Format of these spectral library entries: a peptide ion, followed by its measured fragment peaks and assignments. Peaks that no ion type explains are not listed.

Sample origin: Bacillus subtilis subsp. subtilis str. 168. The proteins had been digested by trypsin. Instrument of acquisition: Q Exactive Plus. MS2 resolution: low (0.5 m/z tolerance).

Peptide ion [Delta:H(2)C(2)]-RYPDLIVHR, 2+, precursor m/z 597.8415
(175.10 | 51)[y1] (183.04 | 20)[b1]
(312.31 | 24)[y2] (329.14 | 19)[b2-NH3]
(411.28 | 90)[y3] (524.36 | 57)[y4]
(541.23 | 63)[b4-NH3] (558.32 | 999)[b4]
(559.37 | 206)[b4 13C] (619.43 | 26)[y5-H2O]
(637.39 | 835)[y5] (638.50 | 219)[y5 13C]
(671.41 | 50)[b5] (735.47 | 18)[y6-NH3]
(752.60 | 41)[y6] (753.57 | 19)[y6 13C]
(784.53 | 123)[b6] (785.56 | 23)[b6 13C]
(831.49 | 30)[y7-H2O] (849.57 | 409)[y7]
(850.63 | 95)[y7 13C] (883.39 | 235)[b7]
(884.54 | 92)[b7 13C] (992.57 | 43)[a8]
(1012.53 | 177)[y8] (1020.63 | 368)[b8]
(1021.67 | 133)[b8 13C]
Conf.: 0.90